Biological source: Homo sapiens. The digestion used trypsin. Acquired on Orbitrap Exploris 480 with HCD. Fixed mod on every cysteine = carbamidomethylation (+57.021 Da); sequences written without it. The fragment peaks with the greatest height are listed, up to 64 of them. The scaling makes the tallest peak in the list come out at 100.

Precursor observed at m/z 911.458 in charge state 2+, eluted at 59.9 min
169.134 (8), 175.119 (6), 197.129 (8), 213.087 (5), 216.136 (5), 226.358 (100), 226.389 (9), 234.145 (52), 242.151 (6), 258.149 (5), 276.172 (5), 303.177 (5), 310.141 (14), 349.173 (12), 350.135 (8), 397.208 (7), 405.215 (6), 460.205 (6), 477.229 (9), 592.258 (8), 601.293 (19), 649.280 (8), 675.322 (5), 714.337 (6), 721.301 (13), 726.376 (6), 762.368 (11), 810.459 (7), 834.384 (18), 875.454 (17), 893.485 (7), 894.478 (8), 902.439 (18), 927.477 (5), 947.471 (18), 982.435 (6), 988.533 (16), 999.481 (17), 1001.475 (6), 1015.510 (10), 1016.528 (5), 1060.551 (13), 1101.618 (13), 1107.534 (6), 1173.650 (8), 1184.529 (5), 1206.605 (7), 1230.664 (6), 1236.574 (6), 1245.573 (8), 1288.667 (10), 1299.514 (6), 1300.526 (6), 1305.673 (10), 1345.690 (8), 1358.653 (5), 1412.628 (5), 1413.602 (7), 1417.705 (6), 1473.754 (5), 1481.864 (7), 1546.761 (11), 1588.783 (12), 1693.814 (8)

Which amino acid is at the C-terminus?
K, lysine.

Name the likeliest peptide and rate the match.
KFEEDLLLLEDQN[Deamidated]SK (99%)

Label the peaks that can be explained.
ion	m/z
y2-H2O	216.14
y2	234.15
b2	276.17
y3	349.17
b3	405.22
y4-NH3	460.21
y4	477.23
y5	592.26
b5	649.28
y6	721.30
b6	762.37
y7	834.38
b7	875.45
y8	947.47
b8	988.53
y9	1060.55
b9	1101.62
y10	1173.65
b10	1230.66
y11	1288.67
b11	1345.69
y12	1417.71
b12	1473.75
y13	1546.76
b13	1588.78
y14	1693.81

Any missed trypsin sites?
Total missed: 1 (after K1).

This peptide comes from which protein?
Myosin-14 (MYH14, Q7Z406), residues 999 to 1013.

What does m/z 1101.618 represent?
The signal at m/z 1101.618 is annotated b9: the first 9 residues (KFEEDLLLL), charge 1+.

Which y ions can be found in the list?
y2, y3, y4, y5, y6, y7, y8, y9, y10, y11, y12, y13 and y14.